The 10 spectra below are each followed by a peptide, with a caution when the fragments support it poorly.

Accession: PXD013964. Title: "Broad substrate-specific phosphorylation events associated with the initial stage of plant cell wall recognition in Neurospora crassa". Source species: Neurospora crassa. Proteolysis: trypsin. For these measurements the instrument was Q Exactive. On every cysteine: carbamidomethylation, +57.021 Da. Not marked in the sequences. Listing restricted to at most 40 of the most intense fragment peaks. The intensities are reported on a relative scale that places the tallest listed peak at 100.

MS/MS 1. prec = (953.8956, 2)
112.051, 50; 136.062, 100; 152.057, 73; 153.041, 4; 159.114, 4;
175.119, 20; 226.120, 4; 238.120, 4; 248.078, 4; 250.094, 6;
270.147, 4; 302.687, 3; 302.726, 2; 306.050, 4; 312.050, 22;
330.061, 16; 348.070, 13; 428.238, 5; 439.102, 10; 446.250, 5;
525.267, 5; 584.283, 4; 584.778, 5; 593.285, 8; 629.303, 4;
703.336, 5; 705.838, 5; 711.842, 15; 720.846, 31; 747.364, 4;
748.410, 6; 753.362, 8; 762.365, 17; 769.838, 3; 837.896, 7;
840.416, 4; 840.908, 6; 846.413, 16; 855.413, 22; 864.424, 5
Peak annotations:
175.119 → y1
446.250 → y3
769.838 → y14(2+)
428.238 → y3-18
593.285 → y11-98(2+)
720.846 → y14-98(2+)
270.147 → b3-98
525.267 → b6-98
Candidates:
1) S(+79.97)VTPSAPS(+79.97)SVTNGDRDR isolated at M+1	less likely
2) SVT(+79.97)PSAPSSVT(+79.97)NGDRDR isolated at M+1	less likely
3) SVT(+79.97)PSAPS(+79.97)SVTNGDRDR isolated at M+1	less likely
4) S(+79.97)VTPSAPSSVT(+79.97)NGDRDR isolated at M+1	less likely
Neutral mass: 1905.777 Da (M+1 peak)

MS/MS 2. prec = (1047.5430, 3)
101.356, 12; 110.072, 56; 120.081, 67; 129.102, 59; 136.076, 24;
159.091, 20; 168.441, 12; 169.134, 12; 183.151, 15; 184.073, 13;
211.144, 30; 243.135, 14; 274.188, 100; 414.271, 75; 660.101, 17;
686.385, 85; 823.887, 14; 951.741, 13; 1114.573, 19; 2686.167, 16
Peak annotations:
274.188 → y2
686.385 → y6
1114.573 → y10
243.135 → y4-17(2+)
110.072 → immonium H
120.081 → immonium F
Candidates:
1) KSQAMLNSIDDLLQHLFALAEDPSIDVR isolated at M+1	about even
Neutral mass: 3139.607 Da (M+1 peak)

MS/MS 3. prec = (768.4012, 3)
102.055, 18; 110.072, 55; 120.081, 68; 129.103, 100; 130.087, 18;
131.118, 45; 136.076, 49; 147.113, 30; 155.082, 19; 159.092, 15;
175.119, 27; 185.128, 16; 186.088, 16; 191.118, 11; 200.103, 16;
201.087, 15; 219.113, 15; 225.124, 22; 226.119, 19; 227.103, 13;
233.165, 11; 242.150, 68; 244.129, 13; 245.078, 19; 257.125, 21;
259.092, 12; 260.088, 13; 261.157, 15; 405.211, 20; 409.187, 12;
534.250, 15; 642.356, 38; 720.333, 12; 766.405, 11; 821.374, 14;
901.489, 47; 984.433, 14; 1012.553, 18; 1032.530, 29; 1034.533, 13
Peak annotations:
147.113 → y1
261.157 → y2
405.211 → y4
534.250 → y5
720.333 → y6
821.374 → y7
984.433 → y8
242.150 → b2
129.103 → y1-18
130.087 → y1-17
244.129 → y2-17
225.124 → b2-17
102.055 → immonium E
110.072 → immonium H
136.076 → immonium Y
159.092 → immonium W
Candidates:
1) LQVDKVNTHGLLYTWEGSNK isolated at M+1	highly likely
Molecular formula: C103H160N28O32
Calculated mass: 2301.1753 Da
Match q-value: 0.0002
Taxon: Neurospora crassa
Neutral mass: 2302.182 Da (M+1 peak)

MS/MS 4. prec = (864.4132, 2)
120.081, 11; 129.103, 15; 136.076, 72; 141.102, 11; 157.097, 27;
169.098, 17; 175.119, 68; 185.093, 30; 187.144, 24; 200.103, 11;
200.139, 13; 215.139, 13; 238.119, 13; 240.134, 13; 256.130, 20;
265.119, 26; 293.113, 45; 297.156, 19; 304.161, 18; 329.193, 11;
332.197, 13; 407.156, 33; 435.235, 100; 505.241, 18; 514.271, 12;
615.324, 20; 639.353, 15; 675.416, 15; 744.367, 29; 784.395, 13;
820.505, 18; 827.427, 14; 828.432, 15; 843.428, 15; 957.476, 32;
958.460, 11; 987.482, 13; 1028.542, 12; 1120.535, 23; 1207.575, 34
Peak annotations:
175.119 → y1
329.193 → y3
514.271 → y5
615.324 → y6
744.367 → y7
843.428 → y8
957.476 → y9
1120.535 → y10
1207.575 → y11
293.113 → b2
407.156 → b3
265.119 → a2
136.076 → immonium Y
Candidates:
1) YENLSYNVETGQGPR isolated at M+1	almost certain
Molecular formula: C74H111N21O27
Calculated mass: 1725.7958 Da
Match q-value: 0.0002
Taxon: Neurospora crassa
Neutral mass: 1726.812 Da (M+1 peak)

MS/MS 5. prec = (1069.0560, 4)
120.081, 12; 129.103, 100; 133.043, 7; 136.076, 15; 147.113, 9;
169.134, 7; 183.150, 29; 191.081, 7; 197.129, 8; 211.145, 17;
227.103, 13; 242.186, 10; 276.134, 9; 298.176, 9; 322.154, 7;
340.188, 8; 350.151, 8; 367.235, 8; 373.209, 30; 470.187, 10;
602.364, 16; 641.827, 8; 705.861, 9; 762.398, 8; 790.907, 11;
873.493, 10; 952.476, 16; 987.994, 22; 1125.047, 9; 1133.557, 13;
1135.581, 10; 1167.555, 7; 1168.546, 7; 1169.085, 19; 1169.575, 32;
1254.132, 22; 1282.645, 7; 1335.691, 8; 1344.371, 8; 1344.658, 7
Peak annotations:
602.364 → y6
873.493 → y8
952.476 → y17(2+)
987.994 → y18(2+)
1133.557 → y20(2+)
1169.085 → y21(2+)
1254.132 → y23(2+)
242.186 → b2
1125.047 → y20-17(2+)
298.176 → internal-PIS
322.154 → internal-PSH
136.076 → immonium Y
Candidates:
1) LKPISTKPSHDGYVQLGIAQYAGALNSTWWDRDLSIGGR isolated at M+2	about even
Neutral mass: 4272.195 Da (M+2 peak)

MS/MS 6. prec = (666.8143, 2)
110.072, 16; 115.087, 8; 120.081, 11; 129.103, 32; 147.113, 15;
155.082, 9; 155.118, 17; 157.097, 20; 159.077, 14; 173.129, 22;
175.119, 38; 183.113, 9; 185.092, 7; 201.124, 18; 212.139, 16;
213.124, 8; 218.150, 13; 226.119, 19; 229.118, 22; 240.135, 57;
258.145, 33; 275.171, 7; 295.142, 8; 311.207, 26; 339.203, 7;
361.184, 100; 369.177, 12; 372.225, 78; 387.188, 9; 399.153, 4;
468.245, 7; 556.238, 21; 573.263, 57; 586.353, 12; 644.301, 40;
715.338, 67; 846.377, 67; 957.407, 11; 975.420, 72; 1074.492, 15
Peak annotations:
175.119 → y1
361.184 → y3
573.263 → y5
644.301 → y6
715.338 → y7
846.377 → y8
975.420 → y9
1074.492 → y10
157.097 → b2
258.145 → b3
556.238 → y5-17
957.407 → y9-18
240.135 → b3-18
339.203 → b4-18
468.245 → b5-18
129.103 → a2
159.077 → internal-GT
173.129 → internal-TV-28
183.113 → internal-TV-18
201.124 → internal-TV
229.118 → internal-VE
387.188 → internal-GTVE
399.153 → internal-PDGE
Candidates:
1) VGTVEMAAPDGER isolated at M+1	almost certain
Molecular formula: C54H90N16O21S
Calculated mass: 1330.6187 Da
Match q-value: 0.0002
Taxon: Neurospora crassa
Neutral mass: 1331.614 Da (M+1 peak)

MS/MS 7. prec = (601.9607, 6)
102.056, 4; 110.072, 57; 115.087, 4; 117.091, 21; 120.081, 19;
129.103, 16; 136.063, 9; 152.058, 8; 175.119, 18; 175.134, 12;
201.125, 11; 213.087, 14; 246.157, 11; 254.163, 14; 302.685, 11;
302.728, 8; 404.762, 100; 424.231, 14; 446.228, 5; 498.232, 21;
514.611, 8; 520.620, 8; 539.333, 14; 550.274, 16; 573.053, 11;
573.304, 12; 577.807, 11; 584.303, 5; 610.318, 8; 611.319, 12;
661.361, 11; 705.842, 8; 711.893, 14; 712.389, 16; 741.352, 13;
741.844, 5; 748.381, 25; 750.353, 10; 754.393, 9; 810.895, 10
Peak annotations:
175.119 → y1
246.157 → y2
754.393 → y6
446.228 → y7(2+)
610.318 → y11(2+)
254.163 → b2
550.274 → b10(2+)
424.231 → b4-98
705.842 → b13-18(2+)
102.056 → immonium E
110.072 → immonium H
Candidates:
1) RPST(+79.97)PGGRPIPMTVVEETPDSTGAVTHHEIEAR isolated at M+2	about even
2) RPS(+79.97)TPGGRPIPMTVVEETPDSTGAVTHHEIEAR isolated at M+2	less likely
Taxon: Neurospora crassa
Neutral mass: 3605.721 Da (M+2 peak)

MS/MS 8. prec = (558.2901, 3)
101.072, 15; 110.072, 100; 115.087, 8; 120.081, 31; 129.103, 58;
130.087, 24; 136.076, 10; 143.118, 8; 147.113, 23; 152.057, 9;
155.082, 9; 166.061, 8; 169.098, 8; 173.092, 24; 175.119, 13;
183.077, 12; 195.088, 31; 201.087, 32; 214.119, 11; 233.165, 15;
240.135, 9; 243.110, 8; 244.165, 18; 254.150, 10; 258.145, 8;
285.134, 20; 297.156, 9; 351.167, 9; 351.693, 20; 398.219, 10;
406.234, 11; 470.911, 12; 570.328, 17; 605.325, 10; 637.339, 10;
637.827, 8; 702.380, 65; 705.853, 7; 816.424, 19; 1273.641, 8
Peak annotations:
147.113 → y1
570.328 → y5
1273.641 → y12
637.339 → y12(2+)
705.853 → y13(2+)
470.911 → y13(3+)
398.219 → b3
129.103 → y1-18
130.087 → y1-17
258.145 → y2-17
233.165 → a2
101.072 → immonium Q
110.072 → immonium H
120.081 → immonium F
Candidates:
1) IFHGSTNSTRPPTQK isolated at M+2	more likely than not
Neutral mass: 1671.848 Da (M+2 peak)

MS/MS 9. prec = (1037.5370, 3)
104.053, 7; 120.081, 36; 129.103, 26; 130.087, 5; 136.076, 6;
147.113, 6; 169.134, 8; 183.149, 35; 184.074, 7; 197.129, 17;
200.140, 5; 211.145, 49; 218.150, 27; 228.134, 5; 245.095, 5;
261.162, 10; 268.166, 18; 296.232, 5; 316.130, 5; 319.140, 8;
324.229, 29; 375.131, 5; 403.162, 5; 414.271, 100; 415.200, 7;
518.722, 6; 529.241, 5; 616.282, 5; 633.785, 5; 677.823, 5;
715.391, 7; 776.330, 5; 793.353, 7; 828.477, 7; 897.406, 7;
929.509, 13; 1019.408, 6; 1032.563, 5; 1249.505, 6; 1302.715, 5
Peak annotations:
147.113 → y1
218.150 → y2
414.271 → y4
715.391 → y7
828.477 → y8
1032.563 → y10
1302.715 → y13
793.353 → b7
129.103 → y1-18
130.087 → y1-17
200.140 → y2-18
776.330 → b7-17
1019.408 → b9-17
1249.505 → b11-17
169.134 → internal-VP-28
183.149 → internal-PL-28
197.129 → internal-VP
211.145 → internal-PL
228.134 → internal-AGV
245.095 → internal-PM(+15.99)
268.166 → internal-PVA
316.130 → internal-PM(+15.99)A
319.140 → internal-NGF
324.229 → internal-PLI
375.131 → internal-NEM
403.162 → internal-SPM(+15.99)A
415.200 → internal-PM(+15.99)AV
529.241 → internal-PM(+15.99)AVN
104.053 → immonium M
120.081 → immonium F
136.076 → immonium Y
Candidates:
1) QYSPM(+15.99)AVNEMVPLIFAGVNGFLDSVPVAK isolated at M+1	more likely than not
2) QYSPM(+15.99)AVNEMVPLIFAGVN(+0.98)GFLDSVPVAK	less likely
Taxon: Neurospora crassa
Neutral mass: 3109.589 Da (M+1 peak)

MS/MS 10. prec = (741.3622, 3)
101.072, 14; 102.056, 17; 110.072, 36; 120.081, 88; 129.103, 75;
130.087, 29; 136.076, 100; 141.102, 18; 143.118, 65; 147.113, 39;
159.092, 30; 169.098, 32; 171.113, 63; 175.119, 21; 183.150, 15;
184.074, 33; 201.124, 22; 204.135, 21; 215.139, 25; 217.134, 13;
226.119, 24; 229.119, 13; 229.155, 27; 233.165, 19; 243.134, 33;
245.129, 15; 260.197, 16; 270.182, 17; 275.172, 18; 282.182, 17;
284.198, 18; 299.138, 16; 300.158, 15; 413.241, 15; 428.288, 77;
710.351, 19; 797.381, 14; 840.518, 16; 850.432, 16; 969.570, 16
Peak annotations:
147.113 → y1
204.135 → y2
275.172 → y3
710.351 → y8
797.381 → y9
171.113 → b2
270.182 → b3
129.103 → y1-18
130.087 → y1-17
143.118 → a2
102.056 → immonium E
110.072 → immonium H
136.076 → immonium Y
Candidates:
1) GLVYYVGHMLEYSGAGSYAGK	highly likely
Molecular formula: C102H148N24O30S
Calculated mass: 2221.0514 Da
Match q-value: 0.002
Taxon: Neurospora crassa
Neutral mass: 2221.065 Da
Cleavage: one end was not made by the enzyme